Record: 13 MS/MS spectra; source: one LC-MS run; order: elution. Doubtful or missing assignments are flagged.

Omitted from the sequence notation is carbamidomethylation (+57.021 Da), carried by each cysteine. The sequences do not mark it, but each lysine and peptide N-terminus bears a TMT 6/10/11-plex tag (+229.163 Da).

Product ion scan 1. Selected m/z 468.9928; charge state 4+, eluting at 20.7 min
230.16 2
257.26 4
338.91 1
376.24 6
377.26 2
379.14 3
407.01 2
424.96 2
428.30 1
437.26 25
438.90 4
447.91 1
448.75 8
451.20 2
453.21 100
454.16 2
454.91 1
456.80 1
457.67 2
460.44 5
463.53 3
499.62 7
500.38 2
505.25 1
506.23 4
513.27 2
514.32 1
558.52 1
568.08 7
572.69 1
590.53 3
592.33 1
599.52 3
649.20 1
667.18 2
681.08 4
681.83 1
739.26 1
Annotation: 376.24 y1 +K, 257.26 y2++ +H, 568.08 y7++, 438.90 b5++, 599.52 b8++ +ASY, 681.08 b9++ +Y
ID: FQSM[Oxidation]HASYYHK
Chance of being right: 99%
Close rivals: none found
Mods: oxidation on M4; Theoretical neutral mass: 1871.9394 Da; Order not shown by the fragments: F1-M4, A6-Y8

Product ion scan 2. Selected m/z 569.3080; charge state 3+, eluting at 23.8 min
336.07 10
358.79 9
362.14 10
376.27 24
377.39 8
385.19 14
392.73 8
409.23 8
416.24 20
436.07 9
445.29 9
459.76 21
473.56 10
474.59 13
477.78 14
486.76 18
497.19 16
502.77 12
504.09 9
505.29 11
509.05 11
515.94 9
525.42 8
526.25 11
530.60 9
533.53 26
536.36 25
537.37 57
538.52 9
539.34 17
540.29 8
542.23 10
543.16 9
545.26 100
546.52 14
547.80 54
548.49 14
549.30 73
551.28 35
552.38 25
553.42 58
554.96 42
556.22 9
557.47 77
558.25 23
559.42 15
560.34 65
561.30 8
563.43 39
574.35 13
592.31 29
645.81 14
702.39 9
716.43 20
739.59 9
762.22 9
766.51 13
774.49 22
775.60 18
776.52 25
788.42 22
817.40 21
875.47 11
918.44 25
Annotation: 416.24 y3 +LQR, 553.42 y4 +H, 716.43 y5 +Y, 817.40 y6 +T, 409.23 y6++, 918.44 y7 +T, 459.76 y7++, 505.29 b3 +STS, 592.31 b4 +S, 788.42 b6 +PV, 445.29 b7++ +T, 645.81 b10++ +TYH, 702.39 b11++ +L, 766.51 b12++ +Q, 563.43 precursor-H2O+++
ID: STSSPVTTYHLQR
Chance of being right: 99%
Close rivals: none found
Mods: only the fixed ones; Theoretical neutral mass: 1704.8998 Da; Order not shown by the fragments: S1-S3, P5-V6

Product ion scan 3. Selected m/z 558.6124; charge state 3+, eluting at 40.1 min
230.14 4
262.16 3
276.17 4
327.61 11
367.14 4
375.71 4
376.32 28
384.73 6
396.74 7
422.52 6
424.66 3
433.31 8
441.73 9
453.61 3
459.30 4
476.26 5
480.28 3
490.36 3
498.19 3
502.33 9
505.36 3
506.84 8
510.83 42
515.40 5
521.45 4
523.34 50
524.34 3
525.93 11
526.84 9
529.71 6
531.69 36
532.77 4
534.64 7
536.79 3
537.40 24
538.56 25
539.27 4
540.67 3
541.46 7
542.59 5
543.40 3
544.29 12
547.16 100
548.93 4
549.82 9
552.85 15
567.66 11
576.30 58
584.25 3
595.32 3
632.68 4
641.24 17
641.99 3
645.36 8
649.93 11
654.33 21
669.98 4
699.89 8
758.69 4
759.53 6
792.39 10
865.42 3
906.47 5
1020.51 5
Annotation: 376.32 y1 +K, 523.34 y2 +M[Oxidation], 262.16 y2++, 654.33 y3 +M, 327.61 y3++, 384.73 y4++ +N, 441.73 y5++ +N, 515.40 y6++ +M[Oxidation], 459.30 b2 +QT, 645.36 b3 +W, 792.39 b4 +M[Oxidation], 396.74 b4++, 906.47 b5 +N, 1020.51 b6 +N, 510.83 b6++, 576.30 b7++ +M, 865.42 y5-NH3, 641.24 b8-H2O++ or b8-NH3++, 649.93 b8++ or y8-H2O++, 552.85 precursor-H2O+++, 524.34 y2 13C
ID: QTWM[Oxidation]NNMM[Oxidation]K
Chance of being right: 99%
Close rivals: none found
Mods: oxidation on M4 and oxidation on M8; Theoretical neutral mass: 1672.8141 Da; Order not shown by the fragments: Q1-T2

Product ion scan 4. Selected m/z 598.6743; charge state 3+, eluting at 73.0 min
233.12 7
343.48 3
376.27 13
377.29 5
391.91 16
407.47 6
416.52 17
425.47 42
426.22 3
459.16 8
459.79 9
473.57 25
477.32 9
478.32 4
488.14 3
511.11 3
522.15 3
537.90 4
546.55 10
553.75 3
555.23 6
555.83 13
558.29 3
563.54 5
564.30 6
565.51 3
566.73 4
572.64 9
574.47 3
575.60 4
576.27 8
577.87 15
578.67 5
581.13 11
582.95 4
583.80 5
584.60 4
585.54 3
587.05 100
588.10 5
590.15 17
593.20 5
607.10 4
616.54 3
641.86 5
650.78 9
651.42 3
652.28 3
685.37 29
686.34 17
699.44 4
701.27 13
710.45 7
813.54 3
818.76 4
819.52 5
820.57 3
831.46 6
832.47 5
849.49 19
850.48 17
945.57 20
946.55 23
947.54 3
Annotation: 376.27 y1 +K, 477.32 y2 +T, 564.30 y3 +S, 651.42 y4 +S, 849.49 y6 +PT, 425.47 y6++, 685.37 b4, 391.91 b5++ +P, 945.57 b6 +Y, 473.57 b6++, 572.64 b8++ +PT, 831.46 y6-H2O, 377.29 y1 13C
ID: VDLQPYPTSSTK
Chance of being right: 99%
Close rivals: none found
Mods: only the fixed ones; Theoretical neutral mass: 1792.9977 Da; Order not shown by the fragments: V1-Q4, P7-T8

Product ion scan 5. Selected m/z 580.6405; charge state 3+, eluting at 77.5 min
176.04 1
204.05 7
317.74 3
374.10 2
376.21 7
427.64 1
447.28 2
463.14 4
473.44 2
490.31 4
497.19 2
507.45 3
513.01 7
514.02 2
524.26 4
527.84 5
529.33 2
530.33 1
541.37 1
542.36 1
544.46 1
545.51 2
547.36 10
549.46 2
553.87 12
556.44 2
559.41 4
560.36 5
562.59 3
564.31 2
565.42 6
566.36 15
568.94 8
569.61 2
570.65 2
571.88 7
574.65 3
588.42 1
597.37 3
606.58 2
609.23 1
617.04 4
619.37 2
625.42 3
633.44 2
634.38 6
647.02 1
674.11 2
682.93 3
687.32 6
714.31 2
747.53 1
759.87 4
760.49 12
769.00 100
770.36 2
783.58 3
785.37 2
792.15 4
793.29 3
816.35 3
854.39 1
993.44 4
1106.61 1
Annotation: 376.21 y1 +K, 993.44 y6, 559.41 a3
ID: M[Oxidation]IPCGWLM[Oxidation]NK
Chance of being right: 90%
Close rivals: none found
Mods: oxidation on M1 and oxidation on M8; Theoretical neutral mass: 1738.8974 Da; Order not shown by the fragments: M1-C4, G5-N9

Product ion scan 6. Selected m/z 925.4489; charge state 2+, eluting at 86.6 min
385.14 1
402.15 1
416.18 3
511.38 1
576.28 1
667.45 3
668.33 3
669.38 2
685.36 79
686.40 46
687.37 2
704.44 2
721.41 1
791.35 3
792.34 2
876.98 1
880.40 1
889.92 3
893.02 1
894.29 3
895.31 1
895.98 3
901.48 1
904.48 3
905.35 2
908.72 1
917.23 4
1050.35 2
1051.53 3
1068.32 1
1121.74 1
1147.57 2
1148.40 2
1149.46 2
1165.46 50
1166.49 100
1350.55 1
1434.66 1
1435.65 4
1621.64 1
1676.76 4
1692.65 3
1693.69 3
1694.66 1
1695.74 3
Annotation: 685.36 y6, 416.18 b1 +W, 576.28 b2 +C, 791.35 b4 +QS, 1165.46 b7 +MQD, 667.45 y6-H2O, 904.48 b5-H2O, 894.29 a5, 686.40 y6 13C
ID: WCQSMQDPSVNLR
Chance of being right: 99%
Close rivals: none found
Mods: only the fixed ones; Theoretical neutral mass: 1848.8814 Da; Order not shown by the fragments: Q3-S4, M5-D7, P8-R13

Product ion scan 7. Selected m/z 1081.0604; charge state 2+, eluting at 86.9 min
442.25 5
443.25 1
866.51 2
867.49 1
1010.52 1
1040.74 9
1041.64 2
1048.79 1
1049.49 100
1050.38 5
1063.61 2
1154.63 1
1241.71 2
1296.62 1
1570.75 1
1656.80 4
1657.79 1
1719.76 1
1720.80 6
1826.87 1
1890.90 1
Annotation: 442.25 y4, 866.51 y8, 1040.74 y10 +SS, 1656.80 y16, 1719.76 b15, 443.25 y4 13C, 1041.64 y10 13C, 1657.79 y16 13C
ID: AGM[Oxidation]SSNQSISSPVLDAVPR
Chance of being right: 60%
Close rivals: other (prob. 40%)

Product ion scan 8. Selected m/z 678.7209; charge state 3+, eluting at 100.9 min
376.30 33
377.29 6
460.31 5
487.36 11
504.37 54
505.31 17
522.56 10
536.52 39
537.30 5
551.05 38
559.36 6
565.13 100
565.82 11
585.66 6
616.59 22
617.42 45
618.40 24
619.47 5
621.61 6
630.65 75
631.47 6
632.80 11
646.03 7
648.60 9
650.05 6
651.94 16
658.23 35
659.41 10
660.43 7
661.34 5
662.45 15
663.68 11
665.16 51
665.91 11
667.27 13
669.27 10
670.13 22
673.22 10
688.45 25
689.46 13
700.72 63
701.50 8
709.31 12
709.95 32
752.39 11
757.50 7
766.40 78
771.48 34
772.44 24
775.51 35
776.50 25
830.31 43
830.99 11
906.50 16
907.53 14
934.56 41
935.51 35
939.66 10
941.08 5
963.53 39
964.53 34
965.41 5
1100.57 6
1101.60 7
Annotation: 376.30 y1 +K, 504.37 y2 +Q, 617.42 y3 +L, 688.45 y4 +A, 775.51 y5 +S, 906.50 y6 +M, 963.53 y7 +G, 1100.57 y8 +H, 551.05 y8++, 632.80 y9++ +Y, 460.31 b2 +TE, 559.36 b3 +V, 771.48 b5 +VI, 934.56 b6 +Y, 536.52 b7++ +H, 565.13 b8++ +G, 630.65 b9++ +M, 709.31 b11++ +SA, 766.40 b12++ +L, 830.31 b13++ +Q, 377.29 y1 13C, 505.31 y2 13C, 618.40 y3 13C, 689.46 y4 13C
ID: TEVVIYHGMSALQK
Chance of being right: 99%
Close rivals: none found
Mods: only the fixed ones; Theoretical neutral mass: 2033.1385 Da; Order not shown by the fragments: T1-E2, V4-I5

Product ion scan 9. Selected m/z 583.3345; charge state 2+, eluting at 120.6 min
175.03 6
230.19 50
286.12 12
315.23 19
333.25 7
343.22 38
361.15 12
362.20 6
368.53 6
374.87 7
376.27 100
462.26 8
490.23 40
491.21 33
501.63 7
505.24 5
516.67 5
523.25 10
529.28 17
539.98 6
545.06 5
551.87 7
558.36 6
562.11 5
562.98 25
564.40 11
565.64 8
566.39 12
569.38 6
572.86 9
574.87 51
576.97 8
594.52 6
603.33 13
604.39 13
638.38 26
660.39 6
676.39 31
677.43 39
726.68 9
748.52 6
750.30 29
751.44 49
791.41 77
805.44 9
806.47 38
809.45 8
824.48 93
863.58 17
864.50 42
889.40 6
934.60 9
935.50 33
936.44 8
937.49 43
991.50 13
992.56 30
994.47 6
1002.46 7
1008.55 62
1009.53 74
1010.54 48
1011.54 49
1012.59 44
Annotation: 175.03 y1 +R, 676.39 y6, 805.44 y7 +E, 361.15 b1 +M, 490.23 b2 +E, 603.33 b3 +L, 750.30 b4 +F, 863.58 b5 +L, 934.60 b6 +A, 991.50 b7 +G, 286.12 y3-NH3, 333.25 a1, 462.26 a2
ID: MELFLAGR
Chance of being right: 90%
Close rivals: none found
Mods: only the fixed ones; Theoretical neutral mass: 1164.6528 Da; Order not shown by the fragments: none

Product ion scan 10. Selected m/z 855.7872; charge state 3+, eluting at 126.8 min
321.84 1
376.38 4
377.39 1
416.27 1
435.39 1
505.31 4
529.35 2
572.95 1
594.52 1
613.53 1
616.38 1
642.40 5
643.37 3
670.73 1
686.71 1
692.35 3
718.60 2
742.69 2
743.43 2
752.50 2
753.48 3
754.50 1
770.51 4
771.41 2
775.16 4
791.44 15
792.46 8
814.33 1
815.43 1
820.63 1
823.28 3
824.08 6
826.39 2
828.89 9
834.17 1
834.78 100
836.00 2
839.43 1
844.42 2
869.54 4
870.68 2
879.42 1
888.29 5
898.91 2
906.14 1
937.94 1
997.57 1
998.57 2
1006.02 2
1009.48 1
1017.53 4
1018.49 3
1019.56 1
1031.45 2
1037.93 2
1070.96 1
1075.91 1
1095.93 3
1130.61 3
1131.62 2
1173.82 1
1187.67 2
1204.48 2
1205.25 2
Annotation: 376.38 y1 +K, 505.31 y2 +E, 642.40 y3 +H, 770.51 y4 +Q, 869.54 y5 +V, 775.16 y11++, 692.35 b4, 791.44 b5 +V, 1017.53 b7 +PE, 1130.61 b8 +L, 753.48 y4-NH3, 377.39 y1 13C, 754.50 y4-NH3 13C, 771.41 y4 13C, 792.46 b5 13C, 870.68 y5 13C, 1018.49 b7 13C, 1131.62 b8 13C
ID: GEIYVPELGM[Oxidation]SFQVQHEK
Chance of being right: 99%
Close rivals: none found
Mods: oxidation on M10; Theoretical neutral mass: 2564.3351 Da; Order not shown by the fragments: G1-Y4, P6-E7, G9-Q13

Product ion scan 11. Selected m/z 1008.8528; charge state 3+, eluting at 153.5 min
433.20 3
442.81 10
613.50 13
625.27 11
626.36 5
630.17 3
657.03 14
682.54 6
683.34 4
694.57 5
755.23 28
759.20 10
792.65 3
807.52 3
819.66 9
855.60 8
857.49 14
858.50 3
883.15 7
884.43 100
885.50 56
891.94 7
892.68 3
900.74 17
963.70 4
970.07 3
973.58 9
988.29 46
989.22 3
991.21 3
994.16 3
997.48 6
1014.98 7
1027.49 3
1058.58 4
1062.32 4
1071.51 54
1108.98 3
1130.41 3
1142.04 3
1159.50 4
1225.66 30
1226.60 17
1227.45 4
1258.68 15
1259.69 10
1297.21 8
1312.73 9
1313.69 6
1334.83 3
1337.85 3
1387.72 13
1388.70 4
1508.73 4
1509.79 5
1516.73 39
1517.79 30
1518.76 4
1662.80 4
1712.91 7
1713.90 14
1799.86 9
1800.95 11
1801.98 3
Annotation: 433.20 y3 +EER, 884.43 y8, 442.81 y8++, 997.48 y9 +L, 1225.66 y11 +PM, 613.50 y11++, 1312.73 y12 +S, 657.03 y12++, 1508.73 y14 +PV, 755.23 y14++, 819.66 y15++ +E, 1027.49 y19++, 857.49 b6, 1058.58 b8 +NS, 1258.68 b10 +TV, 1387.72 b11 +E, 1516.73 b12 +E, 807.52 b13++ +P, 1712.91 b14 +V, 1799.86 b15 +S, 900.74 b15++, 1071.51 b18++ +PML, 858.50 b6 13C, 885.50 y8 13C, 1226.60 y11 13C, 1259.69 b10 13C, 1313.69 y12 13C, 1388.70 b11 13C, 1509.79 y14 13C, 1517.79 b12 13C, 1800.95 b15 13C
ID: ENLTGINSTVEEPVSPMLPPSAVEER
Chance of being right: 90%
Close rivals: none found
Mods: only the fixed ones; Theoretical neutral mass: 3023.5324 Da; Order not shown by the fragments: E1-I6, T9-V10, P16-M17, P19-V23, E24-R26

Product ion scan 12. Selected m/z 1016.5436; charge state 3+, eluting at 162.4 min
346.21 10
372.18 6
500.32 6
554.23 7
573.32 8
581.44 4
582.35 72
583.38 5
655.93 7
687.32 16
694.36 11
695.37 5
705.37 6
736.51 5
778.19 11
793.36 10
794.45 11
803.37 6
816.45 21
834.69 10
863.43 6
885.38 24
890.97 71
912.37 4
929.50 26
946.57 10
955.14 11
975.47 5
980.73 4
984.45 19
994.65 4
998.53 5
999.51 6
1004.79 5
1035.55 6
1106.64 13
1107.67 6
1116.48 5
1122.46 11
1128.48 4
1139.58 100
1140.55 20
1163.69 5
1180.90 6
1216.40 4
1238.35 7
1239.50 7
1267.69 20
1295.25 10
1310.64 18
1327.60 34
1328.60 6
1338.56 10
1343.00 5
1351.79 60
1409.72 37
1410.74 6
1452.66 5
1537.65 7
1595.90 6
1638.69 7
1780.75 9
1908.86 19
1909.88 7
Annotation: 346.21 y3 +GNR, 573.32 y5 +NI, 687.32 y6 +N, 816.45 y7 +E, 929.50 y8 +L, 1139.58 y10 +PI, 1267.69 y11 +Q, 1452.66 y13 +NA, 1638.69 y15 +GE, 372.18 b2 +AA, 582.35 b4 +PL, 736.51 b6 +PG, 1035.55 b9 +PTT, 1106.64 b10 +A, 1163.69 b11 +G, 1310.64 b12 +F, 1409.72 b13 +V, 1595.90 b15 +GE, 890.97 b17++ +NA, 1908.86 b18 +Q, 955.14 b18++, 1238.35 b23++, 1295.25 b24++ +N, 1351.79 b25++ +I, 912.37 y8-NH3, 994.65 b19-H2O++, 1338.56 y26++ or y12, 583.38 b4 13C, 1140.55 y10 13C, 1410.74 b13 13C, 1909.88 b18 13C
ID: AAPLPGPTTAGFVGENAQPILENNIGNR
Chance of being right: 99%
Close rivals: none found
Mods: only the fixed ones; Theoretical neutral mass: 3046.6039 Da; Order not shown by the fragments: A1-A2, P3-L4, P5-G6, P7-T9, G14-E15, N16-A17, P19-I20, G26-R28

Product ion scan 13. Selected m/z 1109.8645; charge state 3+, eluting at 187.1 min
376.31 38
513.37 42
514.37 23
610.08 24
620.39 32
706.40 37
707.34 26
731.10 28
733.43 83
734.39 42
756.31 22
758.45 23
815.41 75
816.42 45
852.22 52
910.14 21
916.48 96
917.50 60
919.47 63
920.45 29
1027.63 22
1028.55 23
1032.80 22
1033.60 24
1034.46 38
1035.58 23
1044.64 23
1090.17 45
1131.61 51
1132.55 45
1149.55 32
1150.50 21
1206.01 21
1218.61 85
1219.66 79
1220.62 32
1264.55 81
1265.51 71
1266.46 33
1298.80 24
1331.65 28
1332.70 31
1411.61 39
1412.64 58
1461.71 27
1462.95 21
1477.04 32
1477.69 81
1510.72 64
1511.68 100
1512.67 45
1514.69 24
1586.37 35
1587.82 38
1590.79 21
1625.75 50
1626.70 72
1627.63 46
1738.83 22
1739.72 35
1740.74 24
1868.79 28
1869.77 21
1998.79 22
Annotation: 376.31 y1 +K, 513.37 y2 +H, 758.45 y5 +GGM, 815.41 y6 +G, 916.48 y7 +T, 1044.64 y8 +Q, 1131.61 y9 +S, 1218.61 y10 +S, 610.08 y10++, 1331.65 y11 +L, 731.10 y12++ +E, 852.22 y14++ +LE, 1032.80 y17++ +FVD, 1090.17 y18++ +D, 620.39 b3 +ENF, 733.43 b4 +L, 919.47 b6 +GE, 1034.46 b7 +D, 1149.55 b8 +D, 1264.55 b9 +D, 1411.61 b10 +F, 1510.72 b11 +V, 1625.75 b12 +D, 1738.83 b13 +L, 1477.04 b25++, 734.39 b4 13C, 816.42 y6 13C, 917.50 y7 13C, 920.45 b6 13C, 1035.58 b7 13C, 1132.55 y9 13C, 1150.50 b8 13C, 1219.66 y10 13C, 1265.51 b9 13C
ID: ENFLGEDDDFVDLEELSSQTGGGMHK
Chance of being right: 99%
Close rivals: none found
Mods: only the fixed ones; Theoretical neutral mass: 3326.5655 Da; Order not shown by the fragments: E1-F3, G5-E6, G22-M24

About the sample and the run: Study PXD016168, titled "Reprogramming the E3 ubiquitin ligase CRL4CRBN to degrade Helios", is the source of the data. This sample is of Homo sapiens origin. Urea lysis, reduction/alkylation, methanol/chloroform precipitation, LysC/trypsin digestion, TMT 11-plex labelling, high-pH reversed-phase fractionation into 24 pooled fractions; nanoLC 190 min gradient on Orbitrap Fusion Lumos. Experimental condition: run type: fraction series; strain: Jurkat; material: cells; health: T-cell acute lymphoblastic leukemia cell line; time: 4 hours; tmt channels: vehicle (DMSO) x3, ALV1 1 µM, ALV2 1 µM; fraction: 3. Digested with trypsin. Instrument: Orbitrap Fusion Lumos; fragmentation: CID. Expect fragment mass errors of up to 0.5 m/z.